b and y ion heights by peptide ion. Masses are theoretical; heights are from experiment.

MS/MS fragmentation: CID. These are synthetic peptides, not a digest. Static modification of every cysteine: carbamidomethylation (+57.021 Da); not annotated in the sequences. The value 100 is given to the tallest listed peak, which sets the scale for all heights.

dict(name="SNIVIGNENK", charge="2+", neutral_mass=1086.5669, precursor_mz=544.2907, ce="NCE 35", peak_list=[(202.08, 28, "b2"), (261.16, 5, "y2"), (315.17, 40, "b3"), (387.21, 1, "y7^2+"), (390.20, 6, "y3"), (414.23, 53, "b4"), (443.75, 6, "y8^2+"), (500.77, 1, "y9^2+"), (504.24, 12, "y4"), (527.32, 83, "b5"), (561.26, 100, "y5"), (584.34, 7, "b6"), (674.35, 93, "y6"), (698.38, 3, "b7"), (773.42, 76, "y7"), (827.43, 4, "b8"), (886.50, 24, "y8"), (941.47, 7, "b9")])

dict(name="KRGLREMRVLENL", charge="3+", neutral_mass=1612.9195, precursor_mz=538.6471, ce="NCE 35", peak_list=[(228.16, 3, "b4^2+"), (246.14, 9, "y2"), (285.20, 15, "b2"), (306.21, 31, "b5^2+"), (342.22, 4, "b3"), (370.73, 55, "b6^2+"), (372.22, 11, "y6^2+"), (375.19, 3, "y3"), (436.25, 7, "b7^2+"), (455.31, 6, "b4"), (488.27, 10, "y4"), (514.30, 19, "b8^2+"), (563.83, 7, "b9^2+"), (580.32, 4, "y9^2+"), (587.34, 4, "y5"), (611.41, 7, "b5"), (620.38, 19, "b10^2+"), (636.86, 7, "y10^2+"), (665.37, 100, "y11^2+"), (684.90, 21, "b11^2+"), (740.45, 4, "b6"), (741.92, 51, "b12^2+"), (743.42, 20, "y12^2+"), (743.44, 20, "y6"), (871.49, 2, "b7"), (874.48, 27, "y7"), (1003.52, 13, "y8"), (1027.59, 1, "b8"), (1126.66, 1, "b9"), (1329.73, 1, "y11")])

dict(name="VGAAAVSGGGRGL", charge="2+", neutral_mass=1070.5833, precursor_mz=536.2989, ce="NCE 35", peak_list=[(157.10, 1, "b2"), (189.12, 1, "y2"), (228.13, 4, "b3"), (258.65, 1, "y6^2+"), (299.17, 6, "b4"), (302.16, 1, "y7^2+"), (345.22, 2, "y3"), (370.21, 27, "b5"), (387.22, 1, "y9^2+"), (402.25, 5, "y4"), (442.24, 25, "b11^2+"), (458.25, 3, "y11^2+"), (459.27, 14, "y5"), (469.28, 39, "b6"), (470.75, 15, "b12^2+"), (486.76, 2, "y12^2+"), (516.29, 43, "y6"), (556.31, 7, "b7"), (603.32, 100, "y7"), (613.33, 5, "b8"), (670.35, 3, "b9"), (702.39, 47, "y8"), (727.37, 2, "b10"), (773.43, 22, "y9"), (844.46, 6, "y10"), (883.47, 4, "b11"), (915.50, 1, "y11"), (940.50, 1, "b12"), (972.52, 2, "y12")])